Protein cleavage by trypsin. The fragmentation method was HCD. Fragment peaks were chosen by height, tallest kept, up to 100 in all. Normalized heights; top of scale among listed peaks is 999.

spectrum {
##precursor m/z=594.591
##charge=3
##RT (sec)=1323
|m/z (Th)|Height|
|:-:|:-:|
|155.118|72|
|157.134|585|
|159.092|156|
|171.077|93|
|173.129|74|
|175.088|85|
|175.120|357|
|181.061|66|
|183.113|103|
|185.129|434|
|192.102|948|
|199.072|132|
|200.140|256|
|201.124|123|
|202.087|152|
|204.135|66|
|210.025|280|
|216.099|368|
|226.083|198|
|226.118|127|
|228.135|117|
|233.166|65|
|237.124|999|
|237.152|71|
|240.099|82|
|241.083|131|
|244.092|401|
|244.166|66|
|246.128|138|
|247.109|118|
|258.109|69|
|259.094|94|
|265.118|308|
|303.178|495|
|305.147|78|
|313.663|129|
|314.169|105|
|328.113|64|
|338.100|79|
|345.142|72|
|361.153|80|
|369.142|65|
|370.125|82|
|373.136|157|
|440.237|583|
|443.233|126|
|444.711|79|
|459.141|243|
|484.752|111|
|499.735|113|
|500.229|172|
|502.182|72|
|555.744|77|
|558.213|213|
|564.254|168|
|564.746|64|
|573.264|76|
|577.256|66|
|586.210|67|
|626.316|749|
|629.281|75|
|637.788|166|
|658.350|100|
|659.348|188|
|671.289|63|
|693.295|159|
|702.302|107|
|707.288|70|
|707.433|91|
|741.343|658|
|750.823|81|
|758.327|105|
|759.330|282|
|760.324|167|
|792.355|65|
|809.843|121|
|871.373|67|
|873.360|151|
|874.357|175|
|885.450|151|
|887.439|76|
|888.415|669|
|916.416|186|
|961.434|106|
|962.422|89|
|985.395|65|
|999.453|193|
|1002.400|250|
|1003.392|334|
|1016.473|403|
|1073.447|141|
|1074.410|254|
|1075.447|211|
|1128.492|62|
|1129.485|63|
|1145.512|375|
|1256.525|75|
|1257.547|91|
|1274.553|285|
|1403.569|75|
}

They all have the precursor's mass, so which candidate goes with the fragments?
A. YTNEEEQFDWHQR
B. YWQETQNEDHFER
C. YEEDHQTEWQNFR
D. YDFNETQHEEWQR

A, namely YTNEEEQFDWHQR. Counting the matched b and y ions gives 17 for A, 3 for B, 2 for C and 3 for D.

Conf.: very high, 99%
Labelled peaks: 159.09: imm(W) | 175.12: y1 | 216.10: internal TN | 226.08: internal NE-H2O | 237.12: a2 | 240.10: internal EQ-H2O | 241.08: internal EE-H2O | 244.09: internal NE | 247.11: b2-H2O | 258.11: internal EQ | 259.09: internal EE | 265.12: b2 | 303.18: y2 | 305.15: y4-NH3^2 | 313.66: y4^2 | 345.14: internal TNE | 361.15: b3-H2O | 373.14: internal NEE | 440.24: y3 | 444.71: y6^2 | 499.74: y7-H2O^2 | 500.23: y7-NH3^2 | 502.18: internal NEEE | 564.25: y8-H2O^2 | 564.75: y8-NH3^2 | 573.26: y8^2 | 626.32: y4 | 637.79: y9^2 | 693.30: y10-H2O^2 | 702.30: y10^2 | 741.34: y5 | 750.82: y11-NH3^2 | 759.33: y11^2 | 809.84: y12^2 | 871.37: y6-NH3 | 888.42: y6 | 999.45: y7-NH3 | 1016.47: y7 | 1128.49: y8-NH3 | 1145.51: y8 | 1257.55: y9-NH3 | 1274.55: y9